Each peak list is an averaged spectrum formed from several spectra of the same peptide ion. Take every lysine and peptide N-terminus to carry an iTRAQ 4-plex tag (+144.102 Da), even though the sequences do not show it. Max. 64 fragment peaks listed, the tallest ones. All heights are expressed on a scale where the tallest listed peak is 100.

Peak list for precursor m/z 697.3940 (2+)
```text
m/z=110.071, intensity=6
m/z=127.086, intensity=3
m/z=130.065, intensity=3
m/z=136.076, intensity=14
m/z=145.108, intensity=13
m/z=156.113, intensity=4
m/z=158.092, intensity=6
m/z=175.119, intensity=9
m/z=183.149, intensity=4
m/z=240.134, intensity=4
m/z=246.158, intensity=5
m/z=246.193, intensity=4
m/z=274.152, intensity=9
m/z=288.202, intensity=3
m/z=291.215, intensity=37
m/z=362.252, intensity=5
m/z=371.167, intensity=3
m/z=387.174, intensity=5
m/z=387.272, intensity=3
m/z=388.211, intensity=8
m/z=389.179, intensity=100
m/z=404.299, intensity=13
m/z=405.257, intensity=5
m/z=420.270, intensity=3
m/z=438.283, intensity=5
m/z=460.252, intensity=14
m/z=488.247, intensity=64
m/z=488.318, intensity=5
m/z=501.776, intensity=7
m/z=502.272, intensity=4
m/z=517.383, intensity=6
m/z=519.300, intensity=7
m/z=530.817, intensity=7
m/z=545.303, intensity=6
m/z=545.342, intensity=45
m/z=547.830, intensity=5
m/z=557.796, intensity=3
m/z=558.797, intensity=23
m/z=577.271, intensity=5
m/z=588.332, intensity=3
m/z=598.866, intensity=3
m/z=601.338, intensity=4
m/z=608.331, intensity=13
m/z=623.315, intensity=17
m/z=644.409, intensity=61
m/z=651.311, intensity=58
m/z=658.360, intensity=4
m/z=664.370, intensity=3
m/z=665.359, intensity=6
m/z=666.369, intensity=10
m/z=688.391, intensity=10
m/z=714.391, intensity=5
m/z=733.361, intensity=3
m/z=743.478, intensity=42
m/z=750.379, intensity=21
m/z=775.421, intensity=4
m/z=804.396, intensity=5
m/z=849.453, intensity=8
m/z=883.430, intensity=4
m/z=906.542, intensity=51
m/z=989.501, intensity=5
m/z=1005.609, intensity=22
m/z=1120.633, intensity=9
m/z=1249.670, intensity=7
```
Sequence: EDVYVVGTVLR (0.99)
Mods: only the fixed ones | Intensity explained: 70% | Order taken from the database: none
Interpreted peaks: 136.076 Imm-Y, 145.108 cleaved tag, 158.092 y(1)-NH3, 175.119 y(1), 246.158 a(1), 274.152 b(1), 288.202 y(2), 371.167 b(2)-H2O, 387.272 y(3), 389.179 b(2), 460.252 a(3), 488.247 b(3), 488.318 y(4), 545.342 y(5), 623.315 a(4), 644.409 y(6), 651.311 b(4), 688.391 prec-H2O^2, 743.478 y(7), 750.379 b(5), 849.453 b(6), 906.542 y(8), 989.501 b(8)-H2O, 1005.609 y(9), 1120.633 y(10)

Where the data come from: The sample derives from Plasmodium falciparum. The data were collected using HCD fragmentation.